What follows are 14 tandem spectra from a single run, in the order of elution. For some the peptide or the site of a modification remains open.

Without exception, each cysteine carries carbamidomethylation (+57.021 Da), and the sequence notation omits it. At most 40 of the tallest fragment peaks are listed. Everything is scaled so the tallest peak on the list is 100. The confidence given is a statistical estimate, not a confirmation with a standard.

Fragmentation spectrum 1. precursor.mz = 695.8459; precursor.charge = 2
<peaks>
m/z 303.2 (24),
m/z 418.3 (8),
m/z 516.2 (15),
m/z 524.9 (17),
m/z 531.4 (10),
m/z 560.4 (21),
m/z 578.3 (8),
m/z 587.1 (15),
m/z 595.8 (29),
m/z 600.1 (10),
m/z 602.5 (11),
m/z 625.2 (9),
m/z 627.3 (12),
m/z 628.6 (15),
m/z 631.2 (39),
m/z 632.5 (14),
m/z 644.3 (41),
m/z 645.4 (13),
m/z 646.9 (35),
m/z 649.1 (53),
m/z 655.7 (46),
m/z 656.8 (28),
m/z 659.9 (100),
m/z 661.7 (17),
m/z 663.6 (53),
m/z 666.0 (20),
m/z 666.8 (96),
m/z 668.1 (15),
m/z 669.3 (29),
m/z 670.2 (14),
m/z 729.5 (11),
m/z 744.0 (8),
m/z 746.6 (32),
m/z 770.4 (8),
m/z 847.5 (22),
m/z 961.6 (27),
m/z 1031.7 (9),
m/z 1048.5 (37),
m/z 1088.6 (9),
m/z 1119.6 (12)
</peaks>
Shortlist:
1) EAAASNTNTLN[Deamidated]RK - 0.99
Identified fragments:
y2: 303.2
y3: 418.3
y9 2+: 524.9
y4: 531.4
y10 2+: 560.4
y11 2+: 595.8
b7-H2O: 627.3
y12 2+: 631.2
y5: 632.5
y6-NH3: 729.5
y6: 746.6
y7: 847.5
y8: 961.6
y9: 1048.5
b11: 1088.6
y10: 1119.6

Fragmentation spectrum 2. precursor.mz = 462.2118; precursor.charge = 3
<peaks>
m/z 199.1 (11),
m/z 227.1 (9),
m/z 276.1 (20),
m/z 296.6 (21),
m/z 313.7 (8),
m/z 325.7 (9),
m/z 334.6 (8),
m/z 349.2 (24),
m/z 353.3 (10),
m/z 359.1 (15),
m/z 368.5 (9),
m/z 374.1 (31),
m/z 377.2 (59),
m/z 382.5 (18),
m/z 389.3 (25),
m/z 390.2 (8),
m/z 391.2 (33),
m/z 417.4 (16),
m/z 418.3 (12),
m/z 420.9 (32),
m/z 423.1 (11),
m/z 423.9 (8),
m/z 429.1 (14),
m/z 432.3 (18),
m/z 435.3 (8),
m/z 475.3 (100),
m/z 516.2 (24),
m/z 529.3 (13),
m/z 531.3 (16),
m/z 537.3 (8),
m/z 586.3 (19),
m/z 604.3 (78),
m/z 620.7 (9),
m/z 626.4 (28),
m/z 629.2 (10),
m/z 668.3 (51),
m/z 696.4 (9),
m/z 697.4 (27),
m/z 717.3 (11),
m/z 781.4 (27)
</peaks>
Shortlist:
1) K[Formyl]NHEMLEGNER - 0.85
Identified fragments:
b5-H2O 2+: 325.7
b5 2+: 334.6
y6 2+: 359.1
b6 2+: 391.2
y3: 418.3
y4: 475.3
b4: 537.3
y5-H2O: 586.3
y5: 604.3
b5: 668.3
y6: 717.3
b6: 781.4

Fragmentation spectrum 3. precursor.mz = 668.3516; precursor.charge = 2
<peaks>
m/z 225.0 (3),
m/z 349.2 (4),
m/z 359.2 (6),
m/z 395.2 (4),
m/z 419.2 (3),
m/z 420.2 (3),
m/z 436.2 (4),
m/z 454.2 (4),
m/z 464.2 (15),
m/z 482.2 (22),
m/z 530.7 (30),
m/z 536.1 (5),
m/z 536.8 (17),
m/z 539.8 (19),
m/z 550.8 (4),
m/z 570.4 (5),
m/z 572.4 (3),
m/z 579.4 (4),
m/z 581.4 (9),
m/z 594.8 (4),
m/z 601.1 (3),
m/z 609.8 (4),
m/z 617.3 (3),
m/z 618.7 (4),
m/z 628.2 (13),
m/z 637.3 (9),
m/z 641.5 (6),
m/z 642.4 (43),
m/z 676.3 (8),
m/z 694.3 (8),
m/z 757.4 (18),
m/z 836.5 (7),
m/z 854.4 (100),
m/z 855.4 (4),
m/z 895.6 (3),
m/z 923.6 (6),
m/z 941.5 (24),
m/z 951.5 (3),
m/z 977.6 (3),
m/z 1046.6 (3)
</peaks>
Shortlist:
1) VGTHSPN[Deamidated]GLLSPR - 0.99
Identified fragments:
y3: 359.2
b4: 395.2
b5-H2O: 464.2
b5: 482.2
y10-H2O 2+: 530.7
y10 2+: 539.8
b12 2+ or y11-H2O 2+: 581.4
y6: 642.4
b7-H2O: 676.3
b7: 694.3
y7: 757.4
y8: 854.4
y8 isotope: 855.4
y9-H2O: 923.6
y9: 941.5
b10: 977.6
b11-H2O: 1046.6

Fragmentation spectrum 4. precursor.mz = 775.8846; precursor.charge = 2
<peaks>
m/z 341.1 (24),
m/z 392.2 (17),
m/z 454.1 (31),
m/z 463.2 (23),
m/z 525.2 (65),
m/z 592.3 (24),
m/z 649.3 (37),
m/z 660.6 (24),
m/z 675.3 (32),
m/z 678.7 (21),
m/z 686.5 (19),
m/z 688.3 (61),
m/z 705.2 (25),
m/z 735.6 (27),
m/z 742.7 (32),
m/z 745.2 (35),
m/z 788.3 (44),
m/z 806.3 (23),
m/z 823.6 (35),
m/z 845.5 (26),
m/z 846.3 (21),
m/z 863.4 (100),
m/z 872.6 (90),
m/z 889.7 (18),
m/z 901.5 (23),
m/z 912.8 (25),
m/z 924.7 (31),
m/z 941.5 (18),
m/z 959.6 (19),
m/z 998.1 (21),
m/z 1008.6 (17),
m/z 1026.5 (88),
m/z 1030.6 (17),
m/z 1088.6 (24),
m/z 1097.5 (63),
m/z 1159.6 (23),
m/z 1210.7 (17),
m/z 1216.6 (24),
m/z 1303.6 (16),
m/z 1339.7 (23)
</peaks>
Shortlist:
1) QT[Dehydrated]EIAYGTLEAGSTK - 0.75
2) QTE[Dehydrated]IAYGTLEAGSTK - 0.10
The fragments leave the site open.
Identified fragments, assuming the first:
b3: 341.1
y4: 392.2
b4: 454.1
y5: 463.2
b5: 525.2
y6: 592.3
b6: 688.3
y7: 705.2
b7: 745.2
y8: 806.3
y9-H2O: 845.5
y9: 863.4
b9-H2O: 941.5
b9: 959.6
y10: 1026.5
b10: 1088.6
y11: 1097.5
b11: 1159.6
y12: 1210.7
b12: 1216.6
b13: 1303.6
y13: 1339.7

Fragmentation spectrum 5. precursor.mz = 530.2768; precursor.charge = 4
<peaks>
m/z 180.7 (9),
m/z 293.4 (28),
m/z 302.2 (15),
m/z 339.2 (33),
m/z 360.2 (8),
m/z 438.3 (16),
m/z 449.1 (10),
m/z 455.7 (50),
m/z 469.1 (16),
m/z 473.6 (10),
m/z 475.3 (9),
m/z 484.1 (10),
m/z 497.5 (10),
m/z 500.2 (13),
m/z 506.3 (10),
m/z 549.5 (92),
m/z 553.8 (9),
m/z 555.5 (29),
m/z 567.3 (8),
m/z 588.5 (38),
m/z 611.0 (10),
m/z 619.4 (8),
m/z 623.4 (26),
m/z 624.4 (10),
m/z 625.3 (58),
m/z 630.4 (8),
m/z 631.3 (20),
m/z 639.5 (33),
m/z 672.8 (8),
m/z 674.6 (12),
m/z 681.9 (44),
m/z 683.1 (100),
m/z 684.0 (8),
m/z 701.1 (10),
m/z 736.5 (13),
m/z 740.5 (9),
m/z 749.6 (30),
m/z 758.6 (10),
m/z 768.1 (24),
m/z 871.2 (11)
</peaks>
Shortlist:
1) QVQVEGLSGNIKFDQN[Deamidated]GKR - 0.95
Identified fragments:
y3 2+: 180.7
y5 2+: 302.2
b3-NH3: 339.2
y3: 360.2
b4-NH3: 438.3
y12 3+: 455.7
y4: 475.3
y9 2+: 553.8
y15 3+: 555.5
b5-NH3: 567.3
y16 3+: 588.5
y10 2+: 611.0
b6-H2O: 623.4
b6-H2O isotope: 624.4
y11-H2O 2+: 630.4
y11 2+: 639.5
y12 2+: 683.1
b13 2+: 701.1
b7-H2O: 736.5
b14-H2O 2+: 749.6
b14 2+: 758.6
y14 2+: 768.1

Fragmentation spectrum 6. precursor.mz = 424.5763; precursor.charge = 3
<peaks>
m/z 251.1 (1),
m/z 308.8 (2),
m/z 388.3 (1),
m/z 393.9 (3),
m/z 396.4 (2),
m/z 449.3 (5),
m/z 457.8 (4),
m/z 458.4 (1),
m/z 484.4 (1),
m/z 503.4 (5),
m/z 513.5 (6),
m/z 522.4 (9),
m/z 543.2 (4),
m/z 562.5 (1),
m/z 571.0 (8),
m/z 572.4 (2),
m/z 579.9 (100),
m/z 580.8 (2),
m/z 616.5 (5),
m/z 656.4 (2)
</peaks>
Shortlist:
1) LN[Deamidated]EQGLLDKLK - 0.90
2) LNEQ[Deamidated]GLLDKLK - 0.05
The fragments leave the site open.
Identified fragments, assuming the first:
y5 2+: 308.8
y7 2+: 393.9
y8 2+: 457.8
y4: 503.4
y9-H2O 2+: 513.5
y9 2+: 522.4
b5: 543.2
y10-H2O 2+: 571.0
y10 2+: 579.9
y5: 616.5
b6: 656.4

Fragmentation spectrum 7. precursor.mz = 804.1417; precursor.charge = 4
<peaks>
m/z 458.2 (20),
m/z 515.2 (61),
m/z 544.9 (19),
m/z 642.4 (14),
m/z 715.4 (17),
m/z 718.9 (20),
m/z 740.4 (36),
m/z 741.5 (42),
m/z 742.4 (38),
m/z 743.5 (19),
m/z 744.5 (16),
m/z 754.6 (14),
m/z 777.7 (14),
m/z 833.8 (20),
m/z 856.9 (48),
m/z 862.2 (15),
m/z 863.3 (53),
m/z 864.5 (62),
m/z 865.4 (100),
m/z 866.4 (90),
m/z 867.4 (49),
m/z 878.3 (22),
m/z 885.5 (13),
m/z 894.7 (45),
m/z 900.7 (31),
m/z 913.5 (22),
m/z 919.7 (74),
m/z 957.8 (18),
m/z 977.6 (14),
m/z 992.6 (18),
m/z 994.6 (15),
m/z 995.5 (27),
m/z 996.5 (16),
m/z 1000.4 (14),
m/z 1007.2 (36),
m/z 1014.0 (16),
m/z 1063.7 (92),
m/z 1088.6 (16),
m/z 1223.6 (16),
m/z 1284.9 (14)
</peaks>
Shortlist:
1) ASNPAGSGPN[Deamidated]HHAPQLSSDSVLPLYSLGPGER - 0.40
2) ASNPAGSGPNHHAPQ[Deamidated]LSSDSVLPLYSLGPGER - 0.20
3) ASN[Deamidated]PAGSGPNHHAPQLSSDSVLPLYSLGPGER - 0.15
The fragments leave the site open.
Identified fragments, assuming the first:
y4: 458.2
y5: 515.2
y10 2+: 544.9
b8: 642.4
y7: 715.4
b25 3+: 833.8
b18 2+: 856.9
y8: 878.3
b27 3+: 900.7
b28 3+: 919.7
b20 2+: 957.8
b21 2+: 1007.2
b31 3+: 1014.0
b22 2+: 1063.7
y10: 1088.6
b26-H2O 2+: 1284.9

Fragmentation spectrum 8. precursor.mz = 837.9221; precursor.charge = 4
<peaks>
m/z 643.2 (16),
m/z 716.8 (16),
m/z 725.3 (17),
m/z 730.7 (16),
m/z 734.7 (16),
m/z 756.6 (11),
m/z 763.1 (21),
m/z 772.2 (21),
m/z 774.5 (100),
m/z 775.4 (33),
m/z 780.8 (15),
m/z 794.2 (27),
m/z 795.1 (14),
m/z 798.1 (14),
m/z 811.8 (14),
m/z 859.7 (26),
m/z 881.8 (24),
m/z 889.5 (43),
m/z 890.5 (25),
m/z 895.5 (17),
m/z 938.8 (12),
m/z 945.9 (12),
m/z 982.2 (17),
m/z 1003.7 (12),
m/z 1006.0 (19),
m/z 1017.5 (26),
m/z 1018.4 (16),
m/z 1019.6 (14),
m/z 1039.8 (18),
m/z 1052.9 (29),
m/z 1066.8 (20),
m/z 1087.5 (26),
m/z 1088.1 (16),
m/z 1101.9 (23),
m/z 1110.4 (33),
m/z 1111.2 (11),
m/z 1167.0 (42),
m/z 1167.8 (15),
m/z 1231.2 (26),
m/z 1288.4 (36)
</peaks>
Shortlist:
1) VSEGPRPFAPVFFQSDDKVS[Formyl]LQDPSALATSK - 0.15
2) [Formyl]-VSEGPRPFAPVFFQSDDKVSLQDPSALATSK - 0.05
3) VS[Formyl]EGPRPFAPVFFQSDDKVSLQDPSALATSK - 0.05
The fragments leave the site open.
Identified fragments, assuming the first:
y8: 774.5
y8 isotope: 775.4
b16 2+: 881.8
y9: 889.5
y9 isotope: 890.5
y17 2+: 895.5
y10: 1017.5
y10 isotope: 1018.4
b19 2+: 1052.9
b20 2+: 1110.4
b21 2+: 1167.0
b23 2+: 1288.4

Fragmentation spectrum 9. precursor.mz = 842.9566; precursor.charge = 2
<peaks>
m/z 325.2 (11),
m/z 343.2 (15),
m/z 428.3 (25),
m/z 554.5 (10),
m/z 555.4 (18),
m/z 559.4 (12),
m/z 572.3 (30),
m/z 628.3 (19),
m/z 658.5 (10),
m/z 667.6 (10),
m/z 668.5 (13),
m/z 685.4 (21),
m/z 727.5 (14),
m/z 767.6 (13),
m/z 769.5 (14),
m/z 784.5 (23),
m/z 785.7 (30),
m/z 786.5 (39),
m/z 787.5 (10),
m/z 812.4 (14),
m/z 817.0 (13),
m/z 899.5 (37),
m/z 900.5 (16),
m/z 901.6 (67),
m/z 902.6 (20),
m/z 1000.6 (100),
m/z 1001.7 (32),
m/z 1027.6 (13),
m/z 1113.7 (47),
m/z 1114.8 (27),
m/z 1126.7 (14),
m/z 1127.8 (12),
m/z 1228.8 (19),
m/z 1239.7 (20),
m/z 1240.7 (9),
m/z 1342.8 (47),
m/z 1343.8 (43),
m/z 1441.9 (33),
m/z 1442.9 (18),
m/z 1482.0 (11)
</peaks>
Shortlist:
1) DKVNDIVDQVIT[Formyl]IGK - 0.85
Identified fragments:
b3-H2O: 325.2
b3: 343.2
y4-H2O: 428.3
b5-NH3: 555.4
y5: 559.4
b5: 572.3
y6: 658.5
b6-NH3: 668.5
b6: 685.4
y7-NH3: 769.5
b7: 784.5
y14 2+: 785.7
y7: 786.5
y7 isotope: 787.5
b8: 899.5
b8 isotope: 900.5
y8: 901.6
y8 isotope: 902.6
y9: 1000.6
y9 isotope: 1001.7
b9: 1027.6
y10: 1113.7
y10 isotope: 1114.8
b10: 1126.7
b10 isotope: 1127.8
y11: 1228.8
b11: 1239.7
b11 isotope: 1240.7
y12: 1342.8
y12 isotope: 1343.8
y13: 1441.9
y13 isotope: 1442.9

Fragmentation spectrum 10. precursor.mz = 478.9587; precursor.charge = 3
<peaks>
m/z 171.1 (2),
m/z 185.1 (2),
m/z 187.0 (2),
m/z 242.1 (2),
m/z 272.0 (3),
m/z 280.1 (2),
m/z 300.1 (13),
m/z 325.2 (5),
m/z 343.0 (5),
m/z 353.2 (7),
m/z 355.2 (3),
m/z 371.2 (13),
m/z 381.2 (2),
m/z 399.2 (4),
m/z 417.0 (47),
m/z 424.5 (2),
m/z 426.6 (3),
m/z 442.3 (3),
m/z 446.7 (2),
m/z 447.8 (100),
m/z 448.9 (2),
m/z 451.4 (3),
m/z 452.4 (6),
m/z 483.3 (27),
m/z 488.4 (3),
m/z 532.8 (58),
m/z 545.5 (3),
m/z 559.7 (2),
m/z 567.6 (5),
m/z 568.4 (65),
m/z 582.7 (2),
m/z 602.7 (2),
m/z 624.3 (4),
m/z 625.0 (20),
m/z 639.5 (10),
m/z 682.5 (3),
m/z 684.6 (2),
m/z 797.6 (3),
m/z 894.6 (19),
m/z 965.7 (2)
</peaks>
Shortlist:
1) ADIAVAPLT[Dehydrated]ITLVR - 0.60
2) ADIAVAPLTIT[Dehydrated]LVR - 0.20
The fragments leave the site open.
Identified fragments, assuming the first:
b2: 187.0
b3: 300.1
b4-H2O: 353.2
b4: 371.2
y7 2+: 399.2
a5: 442.3
y8 2+: 447.8
b5-H2O: 452.4
y9 2+: 483.3
y4: 488.4
y10 2+: 532.8
y11 2+: 568.4
y12 2+: 625.0
y13 2+: 682.5
y6: 684.6
y7: 797.6
y8: 894.6
y9: 965.7

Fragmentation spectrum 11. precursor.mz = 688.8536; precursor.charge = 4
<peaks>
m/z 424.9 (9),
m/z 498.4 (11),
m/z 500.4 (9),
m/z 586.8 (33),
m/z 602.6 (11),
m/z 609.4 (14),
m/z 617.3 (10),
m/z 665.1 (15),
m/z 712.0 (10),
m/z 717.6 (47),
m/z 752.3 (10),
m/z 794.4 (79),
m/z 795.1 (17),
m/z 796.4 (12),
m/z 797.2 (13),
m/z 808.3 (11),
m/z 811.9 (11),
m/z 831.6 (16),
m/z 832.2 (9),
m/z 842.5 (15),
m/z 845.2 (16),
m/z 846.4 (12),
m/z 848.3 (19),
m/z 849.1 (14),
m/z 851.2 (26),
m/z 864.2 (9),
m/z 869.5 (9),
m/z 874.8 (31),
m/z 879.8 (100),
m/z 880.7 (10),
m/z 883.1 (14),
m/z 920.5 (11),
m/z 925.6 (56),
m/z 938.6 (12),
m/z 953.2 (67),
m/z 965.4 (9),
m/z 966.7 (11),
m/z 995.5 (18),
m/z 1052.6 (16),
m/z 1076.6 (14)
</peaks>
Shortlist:
1) LEKN[Deamidated]GIGYHYILANLGFMDIDLNK - 0.60
2) LEKNGIGYHYILAN[Deamidated]LGFMDIDLNK - 0.10
The fragments leave the site open.
Identified fragments, assuming the first:
y7 2+: 424.9
y8 2+ or b9-H2O 2+: 498.4
b16 3+: 586.8
y5: 602.6
y6: 717.6
b14 2+: 794.4
y7: 848.3
b15 2+: 851.2
b16 2+: 879.8
b17 2+: 953.2
y8: 995.5
y9: 1052.6

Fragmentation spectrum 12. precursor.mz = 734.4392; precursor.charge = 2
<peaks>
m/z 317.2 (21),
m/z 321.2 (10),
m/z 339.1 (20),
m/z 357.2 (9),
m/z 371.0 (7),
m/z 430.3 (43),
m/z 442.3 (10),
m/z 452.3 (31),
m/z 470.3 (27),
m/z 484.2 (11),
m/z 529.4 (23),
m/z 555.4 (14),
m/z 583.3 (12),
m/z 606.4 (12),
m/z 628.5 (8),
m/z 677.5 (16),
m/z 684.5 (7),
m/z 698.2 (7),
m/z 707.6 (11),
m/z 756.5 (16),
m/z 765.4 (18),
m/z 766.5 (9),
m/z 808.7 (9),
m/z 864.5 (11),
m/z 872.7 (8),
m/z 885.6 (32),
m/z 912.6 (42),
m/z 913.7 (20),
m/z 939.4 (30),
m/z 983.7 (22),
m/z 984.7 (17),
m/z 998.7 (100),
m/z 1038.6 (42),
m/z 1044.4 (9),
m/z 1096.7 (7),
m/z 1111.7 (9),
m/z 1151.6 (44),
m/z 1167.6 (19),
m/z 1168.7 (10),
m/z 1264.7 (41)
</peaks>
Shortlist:
1) [Formyl]-INTILEQVVILGK - 0.85
Identified fragments:
y3: 317.2
b3-H2O: 339.1
b3: 357.2
y4: 430.3
a4: 442.3
b4-H2O: 452.3
b4: 470.3
y5: 529.4
a5: 555.4
b5: 583.3
y6: 628.5
a6: 684.5
y7: 756.5
y8: 885.6
b8: 939.4
y9: 998.7
b9: 1038.6
y10: 1111.7
b10: 1151.6
b11: 1264.7

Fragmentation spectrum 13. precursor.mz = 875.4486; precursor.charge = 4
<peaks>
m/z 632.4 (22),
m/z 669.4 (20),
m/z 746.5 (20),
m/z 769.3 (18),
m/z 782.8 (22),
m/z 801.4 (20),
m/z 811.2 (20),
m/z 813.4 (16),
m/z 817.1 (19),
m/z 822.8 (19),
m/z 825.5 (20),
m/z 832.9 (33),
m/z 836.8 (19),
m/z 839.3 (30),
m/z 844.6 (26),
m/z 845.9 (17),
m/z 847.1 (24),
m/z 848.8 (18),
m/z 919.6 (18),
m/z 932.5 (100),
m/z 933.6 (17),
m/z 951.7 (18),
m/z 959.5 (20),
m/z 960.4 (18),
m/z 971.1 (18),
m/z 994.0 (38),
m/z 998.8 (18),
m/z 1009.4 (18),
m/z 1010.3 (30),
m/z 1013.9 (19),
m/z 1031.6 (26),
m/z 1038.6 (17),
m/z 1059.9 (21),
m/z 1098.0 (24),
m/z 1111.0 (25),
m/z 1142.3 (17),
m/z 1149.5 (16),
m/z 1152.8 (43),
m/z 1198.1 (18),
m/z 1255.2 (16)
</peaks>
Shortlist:
1) VADVSISEVTTLLGN[Deamidated]VHSPVVEGYVGENISGEVK - 0.55
Identified fragments:
y6: 632.4
y7: 746.5
b8: 801.4
y9: 932.5
y9 isotope: 933.6
b20 2+ or y29 3+: 1010.3
y10: 1031.6
b23 2+: 1152.8

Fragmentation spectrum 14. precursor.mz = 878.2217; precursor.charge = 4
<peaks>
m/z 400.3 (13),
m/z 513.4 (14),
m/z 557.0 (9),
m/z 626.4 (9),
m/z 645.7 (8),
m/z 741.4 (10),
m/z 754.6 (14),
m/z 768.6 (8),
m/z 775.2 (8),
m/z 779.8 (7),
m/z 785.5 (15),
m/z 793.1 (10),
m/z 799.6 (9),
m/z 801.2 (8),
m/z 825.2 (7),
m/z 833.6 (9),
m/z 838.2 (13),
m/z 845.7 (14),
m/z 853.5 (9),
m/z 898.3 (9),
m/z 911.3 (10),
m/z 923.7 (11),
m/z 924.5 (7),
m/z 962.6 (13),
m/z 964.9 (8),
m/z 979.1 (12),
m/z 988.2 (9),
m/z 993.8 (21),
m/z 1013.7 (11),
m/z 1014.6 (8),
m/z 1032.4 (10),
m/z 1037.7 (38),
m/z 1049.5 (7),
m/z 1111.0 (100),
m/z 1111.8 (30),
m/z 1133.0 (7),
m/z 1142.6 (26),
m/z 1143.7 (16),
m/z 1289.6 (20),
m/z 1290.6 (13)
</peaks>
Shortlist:
1) NPTMVEVLEEFPSIQMPATLLLTQLSLLQPR via the M+1 peak - 0.50
Identified fragments:
y3: 400.3
y4: 513.4
y5: 626.4
y16 2+: 898.3
b16 2+: 923.7
y9-H2O: 1037.7
y20 2+: 1111.0
b10: 1142.6
b10 isotope: 1143.7
b11: 1289.6
b11 isotope: 1290.6

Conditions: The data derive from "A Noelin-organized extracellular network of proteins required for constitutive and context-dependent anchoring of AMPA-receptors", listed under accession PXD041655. The study covers Mus musculus and Rattus norvegicus. Sample details: method: Orbitrap Elite, nanoLC-MS/MS, CID top-10, positive; genotype: wild type; treatment: affinity purification with anti-GluA1-4 antibody mix. Protein digestion was performed with trypsin. Fragmentation was done with CID. MS2 resolution: low (0.5 m/z tolerance).